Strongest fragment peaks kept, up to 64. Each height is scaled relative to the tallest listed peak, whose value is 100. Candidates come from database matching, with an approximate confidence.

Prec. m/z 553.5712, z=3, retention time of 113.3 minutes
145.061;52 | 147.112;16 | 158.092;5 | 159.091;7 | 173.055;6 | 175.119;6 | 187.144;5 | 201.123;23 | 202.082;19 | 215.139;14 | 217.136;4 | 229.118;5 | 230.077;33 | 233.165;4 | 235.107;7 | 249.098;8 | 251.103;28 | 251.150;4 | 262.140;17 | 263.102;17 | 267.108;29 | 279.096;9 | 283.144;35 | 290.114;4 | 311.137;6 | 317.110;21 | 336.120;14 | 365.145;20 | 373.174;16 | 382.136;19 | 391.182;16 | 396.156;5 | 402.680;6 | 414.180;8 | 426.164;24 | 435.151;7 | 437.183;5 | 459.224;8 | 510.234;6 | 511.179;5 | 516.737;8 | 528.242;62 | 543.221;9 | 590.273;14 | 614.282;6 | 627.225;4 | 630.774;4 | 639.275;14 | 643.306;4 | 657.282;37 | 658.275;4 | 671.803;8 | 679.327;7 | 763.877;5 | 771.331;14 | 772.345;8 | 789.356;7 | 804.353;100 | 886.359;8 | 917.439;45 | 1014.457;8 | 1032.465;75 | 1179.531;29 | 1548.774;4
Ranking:
- SGGDYFDIFEHEDK [0.99]
Mods: none
Mass error: +1.3 ppm
Explained intensity: 84%
Bonds covered: 12 of 13
Assignments: [(147.11, "y1"), (262.14, "y2"), (391.18, "y3"), (528.24, "y4"), (657.28, "y5"), (804.35, "y6"), (402.68, "y6++"), (917.44, "y7"), (459.22, "y7++"), (1032.47, "y8"), (516.74, "y8++"), (1179.53, "y9"), (590.27, "y9++"), (671.80, "y10++"), (145.06, "b2"), (202.08, "b3"), (317.11, "b4"), (373.17, "y3-H2O"), (510.23, "y4-H2O"), (639.28, "y5-H2O"), (1014.46, "y8-H2O"), (173.06, "int GD"), (201.12, "int DI-CO"), (229.12, "int DI"), (230.08, "int GGD"), (235.11, "int FD-CO"), (249.10, "int EH-H2O"), (251.10, "int DY-CO"), (263.10, "int FD"), (267.11, "int EH"), (279.10, "int DY"), (283.14, "int YF-CO"), (311.14, "int YF"), (336.12, "int GDY"), (382.14, "int HED"), (414.18, "int FEH"), (426.16, "int DYF"), (511.18, "int EHED"), (543.22, "int FEHE")]

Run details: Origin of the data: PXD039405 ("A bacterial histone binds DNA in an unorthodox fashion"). The sample: organism: Bdellovibrio bacteriovorus; material: cells; extract: whole cell extract; method: Q Exactive, HCD, 120 min gradient. Digestion of the proteins employed trypsin. Fragmentation: HCD.